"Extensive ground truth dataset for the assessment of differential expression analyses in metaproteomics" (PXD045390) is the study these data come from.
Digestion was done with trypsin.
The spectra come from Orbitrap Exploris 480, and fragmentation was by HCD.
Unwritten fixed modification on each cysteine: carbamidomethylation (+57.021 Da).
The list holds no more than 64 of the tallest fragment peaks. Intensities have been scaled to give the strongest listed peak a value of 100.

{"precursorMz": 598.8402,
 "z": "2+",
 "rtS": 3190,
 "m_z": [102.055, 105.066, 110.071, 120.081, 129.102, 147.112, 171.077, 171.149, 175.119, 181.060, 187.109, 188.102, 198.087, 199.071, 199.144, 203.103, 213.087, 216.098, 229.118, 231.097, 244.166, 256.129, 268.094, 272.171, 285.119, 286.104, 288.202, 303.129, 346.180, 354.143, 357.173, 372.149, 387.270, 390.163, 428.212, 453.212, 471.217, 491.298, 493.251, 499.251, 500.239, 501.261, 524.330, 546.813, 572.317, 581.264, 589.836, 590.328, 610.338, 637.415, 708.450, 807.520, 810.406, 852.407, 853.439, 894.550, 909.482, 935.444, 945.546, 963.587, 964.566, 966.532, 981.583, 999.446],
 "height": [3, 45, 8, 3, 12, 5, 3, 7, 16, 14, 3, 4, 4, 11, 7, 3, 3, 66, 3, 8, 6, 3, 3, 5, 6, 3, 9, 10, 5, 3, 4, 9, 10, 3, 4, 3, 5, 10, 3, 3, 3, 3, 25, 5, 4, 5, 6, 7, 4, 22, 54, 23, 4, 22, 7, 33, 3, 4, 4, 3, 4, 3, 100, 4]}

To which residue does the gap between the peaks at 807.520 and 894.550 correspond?
The residue matching the gap of 87.030 is serine (S), residue mass 87.032.

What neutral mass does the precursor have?
1195.666 Da, i.e. (m/z − 1.00728) × 2.

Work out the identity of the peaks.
[(175.119, "y1"), (288.202, "y2"), (387.270, "y3"), (524.330, "y4"), (637.415, "y5"), (708.450, "y6"), (807.520, "y7"), (894.550, "y8"), (981.583, "y9"), (491.298, "y9^2"), (216.098, "b2"), (303.129, "b3"), (390.163, "b4"), (810.406, "b8"), (909.482, "b9"), (964.566, "y9-NH3"), (546.813, "y10-NH3^2"), (198.087, "b2-H2O"), (199.071, "b2-NH3"), (285.119, "b3-H2O"), (286.104, "b3-NH3"), (372.149, "b4-H2O"), (471.217, "b5-H2O"), (188.102, "a2"), (589.836, "parent-H2O^2"), (590.328, "parent-NH3^2"), (187.109, "SV internal"), (110.071, "imm H")]

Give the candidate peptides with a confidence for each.
SQSSVALHVLR
ID confidence: 99%
Not ruled out: n/a

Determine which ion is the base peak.
m/z 981.583 is y9: the last 9 residues (SSVALHVLR), charge 1+.

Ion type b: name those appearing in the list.
b2, b3, b4, b8 and b9.